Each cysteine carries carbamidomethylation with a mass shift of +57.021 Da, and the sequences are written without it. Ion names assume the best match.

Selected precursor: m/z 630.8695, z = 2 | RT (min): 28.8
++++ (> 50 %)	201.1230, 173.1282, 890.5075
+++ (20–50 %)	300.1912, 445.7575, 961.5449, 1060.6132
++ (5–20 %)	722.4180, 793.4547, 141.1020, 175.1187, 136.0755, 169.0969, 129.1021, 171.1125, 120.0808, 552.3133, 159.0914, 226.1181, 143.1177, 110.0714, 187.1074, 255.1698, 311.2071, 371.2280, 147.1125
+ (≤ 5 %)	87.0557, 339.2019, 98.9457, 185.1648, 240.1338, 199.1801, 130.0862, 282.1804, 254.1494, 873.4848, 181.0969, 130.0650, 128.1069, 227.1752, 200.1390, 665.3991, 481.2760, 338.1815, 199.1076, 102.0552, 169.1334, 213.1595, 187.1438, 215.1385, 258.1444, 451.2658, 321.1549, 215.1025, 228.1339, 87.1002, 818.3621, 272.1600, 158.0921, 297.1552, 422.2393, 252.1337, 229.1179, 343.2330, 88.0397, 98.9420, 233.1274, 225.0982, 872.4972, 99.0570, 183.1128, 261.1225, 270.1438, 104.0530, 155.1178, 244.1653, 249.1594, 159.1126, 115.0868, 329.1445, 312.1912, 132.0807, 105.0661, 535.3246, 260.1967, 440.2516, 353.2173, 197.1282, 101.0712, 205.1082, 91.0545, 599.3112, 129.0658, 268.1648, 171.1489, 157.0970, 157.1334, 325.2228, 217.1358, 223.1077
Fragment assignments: 175.1187 -> y1 +R; 338.1815 -> y2 +Y; 451.2658 -> y3 +L; 552.3133 -> y4 +T; 665.3991 -> y5 +I; 722.4180 -> y6 +G; 793.4547 -> y7 +A; 890.5075 -> y8 +P; 445.7575 -> y8²⁺; 961.5449 -> y9 +A; 481.2760 -> y9²⁺; 1060.6132 -> y10 +V; 201.1230 -> b2 +SI; 300.1912 -> b3 +V; 371.2280 -> b4 +A; 158.0921 -> y1-NH3; 321.1549 -> y2-NH3; 872.4972 -> y8-H2O; 873.4848 -> y8-NH3; 183.1128 -> b2-H2O; 282.1804 -> b3-H2O; 353.2173 -> b4-H2O; 173.1282 -> a2; 343.2330 -> a4; 101.0712 -> int(AG-CO); 129.0658 -> int(AG); 141.1020 -> int(AP-CO); 143.1177 -> int(VA-CO); 169.0969 -> int(AP); 171.1125 -> int(VA); 185.1648 -> int(IV-CO); 187.1438 -> int(IT-CO); 197.1282 -> int(IT-H2O); 213.1595 -> int(IV); 215.1385 -> int(IT); 226.1181 -> int(PAG); 240.1338 -> int(APA); 254.1494 -> int(GIT-H2O); 268.1648 -> int(VAP); 272.1600 -> int(GIT); 297.1552 -> int(APAG); 339.2019 -> int(VAPA); 440.2516 -> int(PAGIT); 136.0755 -> Y immonium
Interpretation: SIVAPAGITLYR, probability 99%
Modified residues: none
Calculated mass: 1259.7238 Da
Precursor error: +0.5 ppm
Matched intensity: 79%
Protein: Diaminopimelate decarboxylase (lysA, L7VTS4)
Location: 293-304
Protein's organism: Thermoclostridium stercorarium
Neutral mass: 1259.724 Da

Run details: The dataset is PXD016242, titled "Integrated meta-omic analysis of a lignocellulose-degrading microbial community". Sample conditions: organism: SEM1b microbial consortium (Ruminiclostridium thermocellum, Coprothermobacter proteolyticus, Methanothermobacter thermautotrophicus and others); material: cells from culture; medium: spruce cellulose medium; time: 13 h. Digested with trypsin. Instrument: Q Exactive; fragmentation: HCD.